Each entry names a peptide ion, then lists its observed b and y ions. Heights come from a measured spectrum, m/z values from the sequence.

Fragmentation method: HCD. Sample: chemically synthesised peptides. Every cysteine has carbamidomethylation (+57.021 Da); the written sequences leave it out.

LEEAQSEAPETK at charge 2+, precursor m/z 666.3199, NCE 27
1218.548 <8.6> [y11]  1185.527 <1.4> [b11]  1089.506 <73.5> [y10]  1084.479 <1.8> [b10]  960.463 <51.1> [y9]  889.426 <46.1> [y8]
858.384 <9.9> [b8]  787.347 <3.5> [b7]  761.368 <82.8> [y7]  674.336 <21.3> [y6]  658.304 <6.3> [b6]  609.778 <3.9> [y11(2+)]
571.272 <12.5> [b5]  545.293 <38.4> [y5]  480.735 <1.9> [y9(2+)]  474.256 <77.5> [y4]  445.217 <5.7> [y8(2+)]  443.214 <23.1> [b4]
377.203 <2.7> [y3]  372.177 <39.5> [b3]  248.160 <17.9> [y2]  243.134 <100.0> [b2]  147.113 <6.1> [y1]

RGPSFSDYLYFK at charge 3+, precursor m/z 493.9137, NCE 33
1186.553 <0.5> [b10]  1169.551 <0.6> [y9]  1082.519 <0.5> [y8]  1023.489 <2.3> [b9]  935.451 <16.4> [y7]  910.405 <9.0> [b8]
848.419 <16.8> [y6]  747.342 <38.5> [b7]  733.392 <24.4> [y5]  632.315 <8.4> [b6]  570.329 <31.4> [y4]  545.283 <53.1> [b5]
468.229 <0.7> [y7(2+)]  457.245 <51.4> [y3]  398.215 <100.0> [b4]  374.175 <0.6> [b7(2+)]  367.200 <2.6> [y5(2+)]  316.661 <3.4> [b6(2+)]
311.183 <0.9> [b3]  294.181 <46.6> [y2]  285.668 <1.7> [y4(2+)]  273.145 <0.7> [b5(2+)]  214.130 <11.9> [b2]  147.113 <24.3> [y1]

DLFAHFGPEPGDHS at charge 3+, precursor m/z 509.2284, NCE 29
1014.468 <4.1> [b9]  942.395 <21.0> [y9]  795.327 <24.3> [y8]  788.373 <14.4> [b7]  738.305 <10.5> [y7]  731.351 <3.1> [b6]
710.818 <1.2> [b13(2+)]  649.283 <98.7> [y12(2+)]  584.283 <3.3> [b5]  575.749 <24.0> [y11(2+)]  540.231 <46.0> [y10(2+)]  512.210 <100.0> [y5]
507.738 <1.2> [b9(2+)]  447.224 <1.1> [b4]  443.216 <1.2> [b8(2+)]  415.157 <7.6> [y4]  376.187 <4.5> [b3]  369.656 <5.4> [y7(2+)]
358.136 <2.2> [y3]  256.609 <29.0> [y5(2+)]  243.109 <14.3> [y2]  229.118 <44.1> [b2]  106.050 <13.1> [y1]

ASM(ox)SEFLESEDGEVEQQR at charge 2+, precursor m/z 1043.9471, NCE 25
1912.775 <1.8> [b17]  1784.717 <2.8> [b16]  1781.782 <10.2> [y15]  1694.750 <6.3> [y14]  1656.658 <4.9> [b15]  1565.708 <41.1> [y13]
1527.616 <9.0> [b14]  1428.547 <8.7> [b13]  1418.639 <47.1> [y12]  1305.555 <77.5> [y11]  1299.505 <1.5> [b12]  1242.483 <7.2> [b11]
1176.513 <100.0> [y10]  1127.456 <4.6> [b10]  1089.481 <26.8> [y9]  1008.429 <2.3> [y17(2+)]  998.414 <6.7> [b9]  964.913 <6.9> [y16(2+)]
960.438 <37.4> [y8]  911.382 <29.2> [b8]  891.395 <0.9> [y15(2+)]  847.879 <1.1> [y14(2+)]  845.411 <36.2> [y7]  788.390 <4.9> [y6]
783.358 <5.1> [y13(2+)]  782.339 <28.8> [b7]  669.255 <22.3> [b6]  659.347 <29.1> [y5]  560.279 <43.6> [y4]  522.186 <15.9> [b5]
431.236 <26.3> [y3]  393.144 <6.6> [b4]  306.112 <8.8> [b3]  303.178 <13.9> [y2]  175.119 <10.4> [y1]

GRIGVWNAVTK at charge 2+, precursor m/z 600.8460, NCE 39
1054.579 <5.2> [b10]  987.562 <1.2> [y9]  953.532 <21.7> [b9]  874.478 <3.1> [y8]  854.463 <100.0> [b8]  783.426 <92.9> [b7]
718.388 <3.4> [y6]  669.383 <40.4> [b6]  532.309 <2.9> [y5]  527.793 <1.7> [b10(2+)]  483.304 <43.7> [b5]  427.735 <17.7> [b8(2+)]
418.266 <5.4> [y4]  392.217 <21.3> [b7(2+)]  384.235 <4.6> [b4]  347.229 <8.1> [y3]  335.195 <7.5> [b6(2+)]  327.214 <2.4> [b3]
248.160 <72.9> [y2]  214.130 <9.8> [b2]  147.113 <45.7> [y1]

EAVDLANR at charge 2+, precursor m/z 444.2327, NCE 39
758.416 <4.9> [y7]  687.378 <22.2> [y6]  599.304 <0.9> [b6]  588.310 <96.4> [y5]  473.283 <100.0> [y4]  415.182 <0.9> [b4]
360.199 <60.0> [y3]  300.155 <6.4> [b3]  289.162 <17.2> [y2]  201.087 <28.7> [b2]  175.119 <43.8> [y1]

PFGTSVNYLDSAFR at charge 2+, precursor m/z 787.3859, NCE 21
1476.712 <12.9> [y13]  1329.643 <99.1> [y12]  1272.622 <26.8> [y11]  1171.574 <64.4> [y10]  1094.515 <34.8> [b10]  1084.542 <29.7> [y9]
985.474 <100.0> [y8]  979.488 <17.4> [b9]  871.431 <45.5> [y7]  738.859 <54.1> [y13(2+)]  708.367 <60.4> [y6]  703.341 <19.4> [b7]
665.325 <18.9> [y12(2+)]  636.815 <28.2> [y11(2+)]  595.283 <44.3> [y5]  589.298 <36.7> [b6]  490.230 <24.1> [b5]  480.257 <78.8> [y4]
403.198 <61.2> [b4]  393.224 <9.0> [y3]  322.187 <10.2> [y2]  302.150 <37.8> [b3]  245.128 <97.8> [b2]  175.119 <23.8> [y1]

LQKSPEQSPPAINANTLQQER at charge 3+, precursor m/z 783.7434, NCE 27
1451.760 <4.1> [y13]  1354.707 <12.1> [y12]  1276.690 <4.9> [b12]  1257.655 <5.3> [y11]  1186.617 <10.0> [y10]  1163.605 <6.2> [b11]
1073.533 <43.8> [y9]  1054.540 <11.0> [y19(2+)]  959.505 <22.4> [b18(2+)]  959.490 <22.4> [y8]  898.463 <28.1> [b8]  898.450 <28.1> [y16(2+)]
888.453 <32.8> [y7]  838.934 <4.6> [b16(2+)]  811.431 <9.2> [b7]  774.410 <26.5> [y6]  769.900 <7.0> [y14(2+)]  731.388 <8.3> [b14(2+)]
726.384 <100.0> [y13(2+)]  695.870 <5.7> [b13(2+)]  677.857 <6.8> [y12(2+)]  673.363 <11.8> [y5]  638.848 <11.5> [b12(2+)]  593.812 <5.1> [y10(2+)]
582.306 <14.5> [b11(2+)]  560.279 <14.9> [y4]  498.261 <10.4> [b9(2+)]  457.277 <13.2> [b4]  449.735 <3.0> [b8(2+)]  432.220 <10.5> [y3]
370.245 <7.1> [b3]  304.162 <4.7> [y2]  242.150 <17.7> [b2]  175.119 <7.7> [y1]

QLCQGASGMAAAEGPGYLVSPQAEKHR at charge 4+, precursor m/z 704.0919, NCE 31
1384.733 <3.1> [y12]  1164.648 <22.5> [y10]  1075.466 <6.3> [b11]  1051.564 <39.3> [y9]  1004.429 <12.8> [b10]  952.496 <73.7> [y8]
940.984 <20.8> [y18(2+)]  933.392 <20.8> [b9]  905.466 <34.3> [y17(2+)]  869.947 <45.4> [y16(2+)]  865.464 <60.2> [y7]  834.429 <47.8> [y15(2+)]
802.351 <68.2> [b8]  769.907 <100.0> [y14(2+)]  745.330 <10.1> [b7]  741.397 <85.4> [y13(2+)]  692.870 <20.0> [y12(2+)]  671.339 <3.2> [y19(3+)]
664.359 <14.0> [y11(2+)]  658.298 <17.0> [b6]  582.828 <31.0> [y10(2+)]  569.315 <6.6> [y4]  526.286 <16.5> [y9(2+)]  513.607 <5.8> [y14(3+)]
494.600 <27.6> [y13(3+)]  476.752 <21.0> [y8(2+)]  443.242 <3.5> [y11(3+)]  440.273 <13.9> [y3]  433.236 <21.3> [y7(2+)]  402.181 <14.9> [b3]
312.178 <19.1> [y2]  242.150 <7.6> [b2]  214.122 <4.7> [y5(3+)]  175.119 <29.6> [y1]

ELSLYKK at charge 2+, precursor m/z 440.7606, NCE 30
751.471 <7.2> [y6]  734.408 <8.3> [b6]  638.387 <100.0> [y5]  551.355 <21.3> [y4]  438.271 <54.6> [y3]  376.239 <7.6> [y6(2+)]
330.166 <2.1> [b3]  319.697 <27.0> [y5(2+)]  276.181 <3.9> [y4(2+)]  275.208 <30.6> [y2]  243.134 <9.9> [b2]  147.113 <21.5> [y1]

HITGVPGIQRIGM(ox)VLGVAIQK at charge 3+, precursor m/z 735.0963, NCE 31
1695.994 <2.7> [y16]  1033.611 <16.0> [y20(2+)]  1031.592 <5.7> [y10]  977.069 <87.0> [y19(2+)]  965.059 <5.9> [b19(2+)]  926.545 <8.3> [y18(2+)]
908.517 <19.2> [b18(2+)]  872.998 <11.9> [b17(2+)]  848.501 <58.7> [y16(2+)]  827.535 <3.0> [y8]  823.464 <19.8> [b16(2+)]  794.953 <5.2> [b15(2+)]
775.446 <3.2> [b8]  738.411 <10.5> [b14(2+)]  688.877 <5.4> [b13(2+)]  615.382 <7.5> [y6]  508.288 <41.7> [b5]  459.293 <16.5> [y4]
409.219 <6.5> [b4]  388.255 <13.8> [y3]  352.198 <7.8> [b3]  275.171 <22.5> [y2]  251.150 <100.0> [b2]  147.113 <17.4> [y1]

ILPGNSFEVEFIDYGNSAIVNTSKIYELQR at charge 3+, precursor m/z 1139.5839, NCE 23
1735.934 <12.0> [y15]  1595.788 <78.3> [y28(2+)]  1518.751 <26.3> [y26(2+)]  1463.822 <15.6> [y12]  1461.730 <29.7> [y25(2+)]  1461.726 <29.7> [b13]
1418.214 <27.6> [y24(2+)]  1350.738 <29.7> [y11]  1346.699 <17.5> [b12]  1344.679 <52.4> [y23(2+)]  1280.158 <59.9> [y22(2+)]  1251.669 <28.5> [y10]
1230.624 <100.0> [y21(2+)]  1166.103 <67.8> [y20(2+)]  1137.626 <15.5> [y9]  1092.568 <41.2> [y19(2+)]  1086.547 <20.6> [b10]  1036.026 <68.2> [y18(2+)]
978.513 <75.5> [y17(2+)]  957.504 <20.9> [b9]  896.981 <28.2> [y16(2+)]  821.452 <33.4> [y6]  732.414 <13.9> [y12(2+)]  708.367 <22.2> [y5]
675.872 <18.4> [y11(2+)]  626.338 <16.8> [y10(2+)]  545.304 <15.1> [y4]  416.262 <14.9> [y3]  227.175 <88.9> [b2]  175.119 <33.2> [y1]

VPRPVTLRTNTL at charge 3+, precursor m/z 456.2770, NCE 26
1014.594 <1.8> [y9]  818.473 <2.8> [y7]  763.482 <0.3> [b7]  717.425 <4.6> [y6]  650.398 <2.5> [b6]  634.378 <100.0> [y11(2+)]
618.365 <72.2> [b11(2+)]  585.851 <4.3> [y10(2+)]  567.841 <50.7> [b10(2+)]  549.351 <4.1> [b5]  510.819 <1.6> [b9(2+)]  460.295 <3.2> [b8(2+)]
450.282 <8.0> [b4]  359.216 <0.5> [y6(2+)]  353.230 <1.1> [b3]  325.703 <1.9> [b6(2+)]  275.179 <1.5> [b5(2+)]  233.150 <3.9> [y2]
225.645 <0.6> [b4(2+)]  197.128 <1.7> [b2]  132.102 <13.7> [y1]